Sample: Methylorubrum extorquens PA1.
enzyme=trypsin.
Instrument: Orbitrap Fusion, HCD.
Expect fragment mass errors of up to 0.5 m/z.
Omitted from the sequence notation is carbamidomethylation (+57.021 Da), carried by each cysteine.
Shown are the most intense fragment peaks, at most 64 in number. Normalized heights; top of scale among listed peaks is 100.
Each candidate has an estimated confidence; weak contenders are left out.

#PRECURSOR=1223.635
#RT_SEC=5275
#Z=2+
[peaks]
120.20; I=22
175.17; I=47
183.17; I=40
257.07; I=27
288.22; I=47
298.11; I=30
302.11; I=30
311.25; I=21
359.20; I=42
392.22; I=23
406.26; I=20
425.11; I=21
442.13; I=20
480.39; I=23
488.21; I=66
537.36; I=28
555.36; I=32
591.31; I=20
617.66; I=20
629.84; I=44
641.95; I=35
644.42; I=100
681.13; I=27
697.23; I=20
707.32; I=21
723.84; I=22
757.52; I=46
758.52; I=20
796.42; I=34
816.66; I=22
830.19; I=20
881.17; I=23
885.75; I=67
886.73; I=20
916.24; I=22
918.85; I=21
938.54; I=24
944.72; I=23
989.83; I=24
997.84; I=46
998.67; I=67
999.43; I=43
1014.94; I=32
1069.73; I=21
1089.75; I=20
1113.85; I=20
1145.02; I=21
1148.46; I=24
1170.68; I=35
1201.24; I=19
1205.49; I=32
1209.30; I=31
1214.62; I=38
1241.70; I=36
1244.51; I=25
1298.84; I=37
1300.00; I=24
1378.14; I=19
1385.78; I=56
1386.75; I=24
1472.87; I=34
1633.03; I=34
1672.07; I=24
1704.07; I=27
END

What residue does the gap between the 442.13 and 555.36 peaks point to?
The spacing comes out at 113.23. That corresponds to leucine or isoleucine (L/I), residue mass 113.08.

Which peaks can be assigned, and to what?
175.17	y1
288.22	y2
359.20	y3
488.21	y4
644.42	y6
757.52	y7
885.75	y8
998.67	y9
1069.73	y10
1170.68	y11
1241.70	y12
1298.84	y13
1385.78	y14
1472.87	y15
1633.03	y16
1704.07	y17
442.13	b5
555.36	b6
1148.46	b12
1205.49	b13
537.36	b6-H2O
796.42	b9-H2O
1214.62	parent-H2O^2+
758.52	y7 iso1
886.73	y8 iso1
1300.00	y13 iso1
1386.75	y14 iso1

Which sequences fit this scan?
1. GSPISLSTACSSGATAIQLGVEAIR (high)